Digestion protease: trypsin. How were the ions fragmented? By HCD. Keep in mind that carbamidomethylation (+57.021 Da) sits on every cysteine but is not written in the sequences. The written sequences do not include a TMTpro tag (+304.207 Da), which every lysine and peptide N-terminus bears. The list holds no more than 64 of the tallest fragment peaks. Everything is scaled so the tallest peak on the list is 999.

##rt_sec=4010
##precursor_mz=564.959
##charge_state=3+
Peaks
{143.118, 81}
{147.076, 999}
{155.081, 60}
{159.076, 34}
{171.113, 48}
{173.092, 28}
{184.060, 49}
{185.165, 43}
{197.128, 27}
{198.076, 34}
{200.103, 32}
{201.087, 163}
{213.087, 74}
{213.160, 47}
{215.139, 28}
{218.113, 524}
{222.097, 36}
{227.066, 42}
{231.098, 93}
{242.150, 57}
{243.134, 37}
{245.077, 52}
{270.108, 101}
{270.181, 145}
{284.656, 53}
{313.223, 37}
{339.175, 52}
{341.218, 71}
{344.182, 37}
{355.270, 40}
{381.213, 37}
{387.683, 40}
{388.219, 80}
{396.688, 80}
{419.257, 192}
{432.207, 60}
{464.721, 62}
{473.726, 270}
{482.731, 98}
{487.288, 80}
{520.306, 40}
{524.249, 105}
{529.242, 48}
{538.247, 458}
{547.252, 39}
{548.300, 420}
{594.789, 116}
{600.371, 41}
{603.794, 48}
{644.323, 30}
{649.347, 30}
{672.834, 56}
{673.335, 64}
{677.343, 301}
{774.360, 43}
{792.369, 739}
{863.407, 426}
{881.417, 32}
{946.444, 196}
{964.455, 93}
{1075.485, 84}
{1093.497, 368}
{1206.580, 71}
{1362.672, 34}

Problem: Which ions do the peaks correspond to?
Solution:
- int. GL-CO, 143.118
- y1, 147.076
- int. AT-H2O, 155.081
- int. GL, 171.113
- int. AT, 173.092
- int. LV-CO, 185.165
- y2-H2O, 200.103
- y2-NH3, 201.087
- int. TE-H2O, 213.087
- int. LV, 213.160
- int. EL-CO, 215.139
- y2, 218.113
- int. ED-H2O, 227.066
- int. TE, 231.098
- int. GLA, 242.150
- int. EL, 243.134
- int. ED, 245.077
- int. LVG, 270.181
- int. VGLA, 341.218
- int. TEL, 344.182
- y4, 388.219
- b1, 419.257
- y5, 487.288
- a2, 520.306
- b2, 548.300
- y6, 600.371
- a3, 649.347
- b3, 677.343
- b4-H2O, 774.360
- b4, 792.369
- b5, 863.407
- b6-H2O, 946.444
- b6, 964.455
- b7-H2O, 1075.485
- b7, 1093.497
- b8, 1206.580
- b10, 1362.672

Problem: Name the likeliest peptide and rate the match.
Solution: NEEDATELVGLAQ (prob. 0.99)

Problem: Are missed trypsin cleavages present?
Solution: The peptide contains none.

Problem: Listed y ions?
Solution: y1, y2, y4, y5 and y6.

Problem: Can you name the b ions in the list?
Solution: b1, b2, b3, b4, b5, b6, b7, b8 and b10.

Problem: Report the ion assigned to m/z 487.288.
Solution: Peak m/z 487.288 -> y5: the last 5 residues (VGLAQ), charge 1+.